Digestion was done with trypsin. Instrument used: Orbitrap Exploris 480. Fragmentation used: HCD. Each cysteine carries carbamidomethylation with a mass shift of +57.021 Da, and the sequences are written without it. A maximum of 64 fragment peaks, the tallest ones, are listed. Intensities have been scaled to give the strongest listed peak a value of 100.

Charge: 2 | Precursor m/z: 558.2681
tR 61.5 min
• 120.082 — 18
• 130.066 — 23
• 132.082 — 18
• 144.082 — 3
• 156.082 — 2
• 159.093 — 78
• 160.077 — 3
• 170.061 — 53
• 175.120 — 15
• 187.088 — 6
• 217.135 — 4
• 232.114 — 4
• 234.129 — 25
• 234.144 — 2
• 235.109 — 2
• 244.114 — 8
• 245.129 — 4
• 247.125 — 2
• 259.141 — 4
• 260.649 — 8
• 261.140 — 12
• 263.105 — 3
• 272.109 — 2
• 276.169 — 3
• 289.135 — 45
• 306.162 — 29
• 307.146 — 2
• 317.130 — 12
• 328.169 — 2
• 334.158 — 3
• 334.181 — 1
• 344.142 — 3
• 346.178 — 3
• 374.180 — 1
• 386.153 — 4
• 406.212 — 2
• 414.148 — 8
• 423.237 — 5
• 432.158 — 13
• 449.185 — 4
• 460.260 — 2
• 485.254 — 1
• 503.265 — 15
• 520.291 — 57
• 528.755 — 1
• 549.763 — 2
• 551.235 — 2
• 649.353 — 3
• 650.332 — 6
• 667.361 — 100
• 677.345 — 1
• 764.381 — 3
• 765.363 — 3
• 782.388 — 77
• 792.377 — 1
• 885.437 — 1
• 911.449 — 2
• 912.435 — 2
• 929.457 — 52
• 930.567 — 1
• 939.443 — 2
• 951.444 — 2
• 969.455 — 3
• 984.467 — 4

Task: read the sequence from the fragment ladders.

Precursor record: m/z 558.2681 | charge 2+ | neutral mass 1114.522 Da.

Beginning at water plus a proton (19.018), read the y ions from the C-terminus:
y1 175.120: +156.102 = R
y2 276.169: +101.049 = T
y3 423.237: +147.068 = F
y4 520.291: +97.054 = P
y5 667.361: +147.070 = F
y6 782.388: +115.027 = D
y7 929.457: +147.069 = F
The whole peptide (MH+) lies 186.07 above the last y ion, matching W

b ladder as read from the N-terminus, with a proton (1.007) as the base:
b2 334.158: +333.151 = a gap, perhaps F + W
b3 449.185: +115.027 = D

The matched peptide is WFDFPFTR, calculated mass 1114.524 Da.

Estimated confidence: confident
Ion assignments:
- y5, 667.361
- imm. W, 159.093
- y6, 782.388
- y4, 520.291
- y7, 929.457
- a2, 306.162
- imm. F, 120.082
- y1, 175.120
- y4-NH3, 503.265
- y4++, 260.649
- y5-NH3, 650.332
- y3, 423.237
- FP internal, 245.129
- y2-NH3, 259.141
- FP-CO internal, 217.135
- b3, 449.185
- y2, 276.169
- b2, 334.158
- PFT internal, 346.178
- y6-H2O, 764.381
- y6-NH3, 765.363
- FD internal, 263.105
- y5-H2O, 649.353
- y3-NH3, 406.212
- y7-H2O, 911.449
- y7-NH3, 912.435
- FD-CO internal, 235.109
- PFT-H2O internal, 328.169
- precursor-NH3++, 549.763
- y5++, 334.181